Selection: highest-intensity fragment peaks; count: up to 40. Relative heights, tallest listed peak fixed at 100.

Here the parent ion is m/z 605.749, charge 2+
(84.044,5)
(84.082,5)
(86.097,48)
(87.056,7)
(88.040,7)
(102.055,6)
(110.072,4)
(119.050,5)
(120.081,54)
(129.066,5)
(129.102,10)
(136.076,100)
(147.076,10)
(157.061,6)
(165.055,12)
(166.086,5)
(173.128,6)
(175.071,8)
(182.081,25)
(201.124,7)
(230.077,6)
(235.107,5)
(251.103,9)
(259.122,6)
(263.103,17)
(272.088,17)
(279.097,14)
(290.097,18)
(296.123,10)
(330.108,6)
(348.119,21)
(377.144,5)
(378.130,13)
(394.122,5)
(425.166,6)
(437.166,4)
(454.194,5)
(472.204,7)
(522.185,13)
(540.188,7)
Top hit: SSDYSIFDNY, 0.99
Formula: C54H71N11O21 | Intensity explained: 77% | Bond coverage: 5 of 9 | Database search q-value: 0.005 | Source protein: Archaemetzincin-2 (AMZ2, Q86W34) | Position in protein: 226-235 | Species: Homo sapiens | Neutral mass: 1209.483 Da | Stretches of unproven order: Y4-S5, I6-D8
Peaks accounted for: imm L/I 86.097 | imm N 87.056 | imm D 88.040 | imm F 120.081 | imm Y 136.076 | a2 147.076 | b2-H2O 157.061 | SI-CO internal 173.128 | b2 175.071 | y1 182.081 | SI internal 201.124 | DN internal 230.077 | FD-CO internal 235.107 | YS internal 251.103 | FD internal 263.103 | b3-H2O 272.088 | y2-NH3 279.097 | b3 290.097 | y2 296.123 | FDN internal 377.144 | y3-NH3 394.122 | b5-H2O 522.185 | b5 540.188

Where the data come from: Species sampled: Homo sapiens. There was no protease digestion in this experiment. The measurements were made on orbitrap.